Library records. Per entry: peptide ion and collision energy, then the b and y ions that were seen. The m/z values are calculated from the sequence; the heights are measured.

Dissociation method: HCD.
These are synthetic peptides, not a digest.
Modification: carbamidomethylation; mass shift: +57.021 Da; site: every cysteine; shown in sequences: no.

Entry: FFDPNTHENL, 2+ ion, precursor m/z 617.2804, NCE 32
```text
132.102;3.7 = y1
246.145;3.9 = y2
295.144;32.7 = b2
410.171;19.3 = b3
412.698;18.0 = y7^2+
512.246;31.3 = y4
613.294;14.7 = y5
727.337;10.4 = y6
824.390;100.0 = y7
939.417;62.1 = y8
1086.485;9.5 = y9
```

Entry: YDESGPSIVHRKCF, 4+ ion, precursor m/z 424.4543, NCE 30
```text
166.086;57.1 = y1
279.098;24.3 = b2
374.190;34.2 = y5^2+
381.875;41.3 = y9^3+
423.724;49.3 = y6^2+
480.266;17.4 = y7^2+
523.782;100.0 = y8^2+
572.308;32.7 = y9^2+
600.819;20.4 = y10^2+
610.313;18.0 = y4
747.372;41.7 = y5
846.440;38.7 = y6
```

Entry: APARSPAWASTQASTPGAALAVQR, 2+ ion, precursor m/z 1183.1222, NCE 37
```text
169.097;37.2 = b2
175.119;100.0 = y1
240.134;12.2 = b3
303.178;21.4 = y2
396.235;64.8 = b4
473.283;21.6 = y4
483.267;40.8 = b5
580.320;12.0 = b6
586.367;13.0 = y5
651.357;22.3 = b7
657.404;12.8 = y6
837.437;17.0 = b8
882.516;83.7 = y9
908.474;15.9 = b9
983.563;18.1 = y10
1070.595;29.0 = y11
1141.632;25.8 = y12
1269.691;22.1 = y13
1295.649;16.2 = b13
1370.739;12.2 = y14
1457.771;32.7 = y15
1483.729;40.8 = b15
1528.808;33.3 = y16
1882.977;29.4 = y19
1970.009;11.6 = y20
```

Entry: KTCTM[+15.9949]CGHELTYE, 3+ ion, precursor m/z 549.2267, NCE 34
```text
148.060;100.0 = y1
230.150;2.6 = b2
311.124;15.2 = y2
390.181;0.8 = b3
412.171;0.4 = y3
491.228;0.5 = b4
496.691;22.9 = b8^2+
561.212;48.5 = b9^2+
617.754;18.8 = b10^2+
638.264;0.9 = b5
668.278;10.5 = b11^2+
855.316;0.9 = b7
992.375;1.7 = b8
1121.417;0.7 = b9
```

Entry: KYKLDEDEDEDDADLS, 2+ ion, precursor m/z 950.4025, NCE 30
```text
106.050;0.8 = y1
219.134;13.0 = y2
292.166;9.6 = b2
334.161;1.2 = y3
420.261;7.5 = b3
511.245;1.5 = b8^2+
533.345;6.4 = b4
568.759;7.3 = b9^2+
633.280;3.9 = b10^2+
648.372;11.7 = b5
690.794;17.5 = b11^2+
748.307;36.9 = b12^2+
777.414;8.1 = b6
783.826;15.5 = b13^2+
841.339;100.0 = b14^2+
892.441;11.7 = b7
897.881;20.6 = b15^2+
1021.484;8.8 = b8
1136.511;10.4 = b9
1265.553;6.0 = b10
1380.580;3.4 = b11
```

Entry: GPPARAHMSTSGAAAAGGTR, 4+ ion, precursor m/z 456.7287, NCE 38
```text
155.081;19.6 = b2
175.119;53.6 = y1
276.167;63.8 = y2
333.188;14.9 = y3
344.188;5.1 = b7^2+
384.186;2.7 = b12^3+
390.210;100.0 = y4
409.708;13.2 = b8^2+
409.709;13.2 = y10^2+
453.224;19.8 = b9^2+
461.247;72.9 = y5
501.248;2.5 = y16^3+
503.748;3.7 = b10^2+
503.749;3.7 = y12^2+
532.284;26.6 = y6
547.264;9.5 = b11^2+
575.775;25.3 = b12^2+
603.321;3.4 = y7
611.293;32.9 = b13^2+
687.369;17.2 = b7
818.409;10.1 = b8
818.411;10.1 = y10
```

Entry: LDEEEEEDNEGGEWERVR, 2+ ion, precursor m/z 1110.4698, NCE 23
```text
175.119;5.8 = y1
616.294;22.9 = y10^2+
673.808;6.2 = y11^2+
738.329;6.2 = y12^2+
745.410;3.4 = y5
802.850;9.3 = y13^2+
867.372;11.7 = y14^2+
931.893;10.4 = y15^2+
988.496;7.6 = y8
989.358;15.9 = b8
996.414;100.0 = y16^2+
1231.581;18.4 = y10
1232.444;4.5 = b10
1475.529;2.7 = b13
```

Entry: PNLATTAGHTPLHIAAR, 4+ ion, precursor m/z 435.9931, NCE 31
```text
175.119;24.2 = y1
212.103;85.5 = b2
215.642;6.5 = y4^2+
246.156;10.5 = y2
284.172;36.2 = y5^2+
317.193;90.2 = y3
325.187;31.4 = b3
339.198;18.2 = y9^3+
340.714;3.1 = y6^2+
358.205;14.0 = y10^3+
381.884;12.2 = y11^3+
389.240;27.9 = y7^2+
396.224;18.4 = b4
415.567;18.4 = y12^3+
430.277;100.0 = y4
437.898;7.7 = b13^3+
439.764;33.5 = y8^2+
449.249;32.3 = y13^3+
472.928;12.4 = y14^3+
482.746;9.5 = b10^2+
497.272;7.5 = b5
508.293;13.7 = y9^2+
510.623;4.4 = y15^3+
531.272;8.6 = b11^2+
536.804;29.4 = y10^2+
567.336;33.0 = y5
572.323;42.5 = y11^2+
587.814;11.9 = b12^2+
598.320;4.8 = b6
622.847;32.8 = y12^2+
673.370;52.3 = y13^2+
680.420;9.1 = y6
708.889;41.0 = y14^2+
777.473;97.8 = y7
878.521;29.1 = y8
964.485;4.2 = b10
1015.580;4.4 = y9
1072.601;3.9 = y10
```

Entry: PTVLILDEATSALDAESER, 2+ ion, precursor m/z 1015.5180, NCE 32
```text
175.119;10.4 = y1
199.108;21.5 = b2
298.176;71.2 = b3
304.162;2.7 = y2
391.194;12.6 = y3
411.260;100.0 = b4
520.236;5.4 = y4
524.344;38.0 = b5
591.273;40.2 = y5
637.428;7.1 = b6
706.300;14.3 = y6
752.455;7.9 = b7
819.384;11.9 = y7
881.498;4.2 = b8
890.421;14.2 = y8
952.535;2.7 = b9
977.453;26.9 = y9
1053.583;1.9 = b10
1078.501;38.5 = y10
1149.538;36.0 = y11
1278.581;34.5 = y12
1393.608;79.0 = y13
1506.692;87.5 = y14
1619.776;31.6 = y15
1732.860;13.7 = y16
```

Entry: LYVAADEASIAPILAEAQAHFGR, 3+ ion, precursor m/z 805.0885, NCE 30
```text
175.119;5.3 = y1
232.140;7.4 = y2
277.155;100.0 = b2
376.223;34.1 = b3
379.209;8.9 = y3
447.260;11.2 = b4
493.744;1.4 = y9^2+
516.268;9.6 = y4
518.297;5.3 = b5
550.286;5.8 = y10^2+
587.305;9.6 = y5
633.324;3.4 = b6
655.354;48.2 = y12^2+
690.873;35.6 = y13^2+
715.363;8.4 = y6
747.415;9.2 = y14^2+
762.367;2.3 = b7
786.401;13.5 = y7
790.931;13.3 = y15^2+
826.449;12.9 = y16^2+
833.404;3.0 = b8
890.971;5.4 = y17^2+
915.443;15.0 = y8
948.484;11.4 = y18^2+
984.003;10.8 = y19^2+
986.480;23.6 = y9
1019.521;16.7 = y20^2+
1069.055;7.5 = y21^2+
1099.564;14.1 = y10
1104.557;1.6 = b11
1150.587;1.8 = y22^2+
1212.648;3.4 = y11
1309.701;65.2 = y12
1380.738;27.7 = y13
1493.822;3.6 = y14
1580.854;3.4 = y15
```

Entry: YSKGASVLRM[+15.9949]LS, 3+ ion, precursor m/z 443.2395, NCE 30
```text
106.050;100.0 = y1
219.134;27.2 = y2
251.103;4.6 = b2
297.648;3.1 = b6^2+
318.181;1.9 = y5^2+
379.198;1.8 = b3
436.219;2.0 = b4
481.775;13.6 = b9^2+
507.256;5.0 = b5
522.270;23.2 = y4
582.824;3.7 = y11^2+
594.288;21.6 = b6
611.834;2.1 = b11^2+
635.354;41.2 = y5
693.357;7.8 = b7
734.423;3.5 = y6
821.455;2.1 = y7
892.492;4.7 = y8
949.514;3.3 = y9
```

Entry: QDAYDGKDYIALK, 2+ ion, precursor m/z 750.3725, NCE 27
```text
147.113;60.7 = y1
244.093;44.3 = b2
260.197;50.4 = y2
315.130;53.2 = b3
331.234;54.4 = y3
444.318;11.2 = y4
454.266;7.8 = y8^2+
478.193;7.5 = b4
593.220;9.7 = b5
593.311;19.4 = y10^2+
607.381;44.3 = y5
620.778;6.9 = b11^2+
628.830;100.0 = y11^2+
677.320;6.8 = b12^2+
686.343;53.1 = y12^2+
722.408;20.8 = y6
850.503;7.9 = y7
907.525;74.8 = y8
1022.552;88.1 = y9
1169.511;6.6 = b10
1185.615;47.4 = y10
1240.548;26.2 = b11
1256.652;28.6 = y11
1353.632;7.7 = b12
```